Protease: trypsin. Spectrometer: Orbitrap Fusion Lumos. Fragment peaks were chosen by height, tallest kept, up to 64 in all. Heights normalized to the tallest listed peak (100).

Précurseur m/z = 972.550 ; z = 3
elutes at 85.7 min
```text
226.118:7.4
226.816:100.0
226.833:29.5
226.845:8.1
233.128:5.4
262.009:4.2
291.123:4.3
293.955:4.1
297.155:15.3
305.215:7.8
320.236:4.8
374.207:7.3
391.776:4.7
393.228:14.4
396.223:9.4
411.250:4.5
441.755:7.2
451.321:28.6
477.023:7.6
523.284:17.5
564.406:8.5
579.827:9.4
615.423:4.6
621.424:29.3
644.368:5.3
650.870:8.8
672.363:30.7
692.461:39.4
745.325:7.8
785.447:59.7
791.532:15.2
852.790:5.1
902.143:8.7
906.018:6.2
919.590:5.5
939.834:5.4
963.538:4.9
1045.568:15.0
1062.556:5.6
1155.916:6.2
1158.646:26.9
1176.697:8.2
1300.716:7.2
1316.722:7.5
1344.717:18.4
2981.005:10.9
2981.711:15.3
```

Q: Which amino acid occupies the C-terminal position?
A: Lysine (K)

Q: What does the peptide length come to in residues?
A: A total of 20 residues.

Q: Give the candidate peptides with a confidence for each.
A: [TMTpro]-THEIPYIWPQAVEQQVAGLK[TMTpro] (0.99)

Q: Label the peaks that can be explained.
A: [(226.118, "internal-PQ"), (297.155, "internal-PQA"), (305.215, "tag ion"), (374.207, "internal-IPY"), (393.228, "b4 2+"), (396.223, "internal-PQAV"), (441.755, "b5 2+"), (451.321, "y1"), (523.284, "b6 2+"), (564.406, "y2"), (579.827, "b7 2+"), (621.424, "y3"), (644.368, "a3"), (672.363, "b3"), (692.461, "y4"), (785.447, "b4"), (791.532, "y5"), (919.590, "y6"), (1045.568, "b6"), (1158.646, "b7"), (1176.697, "y8"), (1344.717, "b8")]

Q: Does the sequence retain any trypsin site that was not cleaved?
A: No missed cleavages.

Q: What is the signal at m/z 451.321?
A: The peak at m/z 451.321 is assigned to y1, which represents the last residue (K), charge 1+.

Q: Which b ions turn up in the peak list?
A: b3, b4, b5, b6, b7 and b8.

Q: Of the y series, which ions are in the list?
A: y1, y2, y3, y4, y5, y6 and y8.